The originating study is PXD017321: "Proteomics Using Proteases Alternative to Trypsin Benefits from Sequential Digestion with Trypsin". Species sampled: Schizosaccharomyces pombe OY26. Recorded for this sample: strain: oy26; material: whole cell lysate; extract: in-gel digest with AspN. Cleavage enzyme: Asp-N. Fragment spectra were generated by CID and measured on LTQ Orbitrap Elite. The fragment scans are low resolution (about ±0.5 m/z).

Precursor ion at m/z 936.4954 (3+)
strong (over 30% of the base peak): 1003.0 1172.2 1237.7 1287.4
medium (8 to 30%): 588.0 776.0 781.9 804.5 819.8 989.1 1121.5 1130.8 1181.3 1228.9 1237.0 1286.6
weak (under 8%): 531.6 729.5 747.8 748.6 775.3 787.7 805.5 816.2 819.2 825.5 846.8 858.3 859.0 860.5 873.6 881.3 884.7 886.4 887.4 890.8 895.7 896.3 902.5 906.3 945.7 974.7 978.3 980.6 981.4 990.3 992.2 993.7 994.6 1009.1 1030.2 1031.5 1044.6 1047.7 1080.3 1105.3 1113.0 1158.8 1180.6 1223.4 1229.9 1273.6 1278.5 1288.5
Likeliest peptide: DRRQGIVHVIGPEQGFTLPGTTLVC[Carbamidomethyl]G
Certainty: 90%
Not ruled out: none close
Mass error: +3.4 ppm | Share of listed intensity explained: 26% | Backbone bonds with an ion: 7 of 25 | Taxon: Schizosaccharomyces pombe
Interpreted peaks: y8 = 804.5, y19^2 = 992.2, b7 = 825.5, b10^2 = 588.0, b13^2 = 729.5, b16^2 = 895.7, b18^2 = 1003.0, b23^2 = 1237.0, b24^2 = 1286.6, b9-NH3 = 1044.6, b21-NH3^2 or b21-H2O^2 = 1121.5, y8 isotope = 805.5